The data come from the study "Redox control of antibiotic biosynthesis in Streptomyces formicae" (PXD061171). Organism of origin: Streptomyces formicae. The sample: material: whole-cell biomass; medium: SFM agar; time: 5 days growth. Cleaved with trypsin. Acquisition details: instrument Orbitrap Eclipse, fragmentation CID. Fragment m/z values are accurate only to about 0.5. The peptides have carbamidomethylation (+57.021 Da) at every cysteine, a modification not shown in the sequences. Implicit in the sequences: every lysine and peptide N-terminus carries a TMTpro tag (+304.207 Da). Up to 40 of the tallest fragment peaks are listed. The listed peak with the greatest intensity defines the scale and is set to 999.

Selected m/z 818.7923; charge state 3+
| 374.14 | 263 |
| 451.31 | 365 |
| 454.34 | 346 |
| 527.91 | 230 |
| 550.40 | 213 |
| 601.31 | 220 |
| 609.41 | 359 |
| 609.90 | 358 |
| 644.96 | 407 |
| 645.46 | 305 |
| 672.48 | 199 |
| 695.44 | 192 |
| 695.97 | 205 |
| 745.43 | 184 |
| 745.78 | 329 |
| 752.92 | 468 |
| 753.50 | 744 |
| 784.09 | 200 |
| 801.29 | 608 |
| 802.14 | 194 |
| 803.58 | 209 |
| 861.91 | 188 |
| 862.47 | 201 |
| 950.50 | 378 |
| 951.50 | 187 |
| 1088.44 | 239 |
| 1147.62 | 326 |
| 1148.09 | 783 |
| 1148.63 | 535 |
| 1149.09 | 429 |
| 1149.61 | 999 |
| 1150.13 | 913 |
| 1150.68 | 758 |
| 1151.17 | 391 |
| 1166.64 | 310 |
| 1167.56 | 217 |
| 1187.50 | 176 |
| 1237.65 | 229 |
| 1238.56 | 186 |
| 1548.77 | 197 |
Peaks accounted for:
645.46  y5
803.58  y7 +AS
950.50  y8 +F
1166.64  y10 +TD
1237.65  y11 +A
454.34  b3 2+ +KAV
527.91  b4 2+ +F
609.41  b5 2+ +Y
644.96  b6 2+ +A
695.44  b7 2+ +T
752.92  b8 2+ +D
862.47  b10 2+ +FA
951.50  y8 iso1
1167.56  y10 iso1
1238.56  y11 iso1
Putative peptide: KAVFYATDFASLQQTR (99%)
PTMs: only the fixed ones | Elemental formula: C100[13C]14H178N24[15N]4O31 | Calculated monoisotopic mass: 2453.3564 Da | Error: -0.5 ppm | Backbone bonds with an ion: 9 of 15 | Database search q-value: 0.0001 | Protein match: Oligopeptide ABC transporter, periplasmic oligopeptide-binding protein OppA (KY5_5630, A0A291QGG7) | Location: 345-360 | Protein's organism: Streptomyces formicae | Observed mass: 2453.355 Da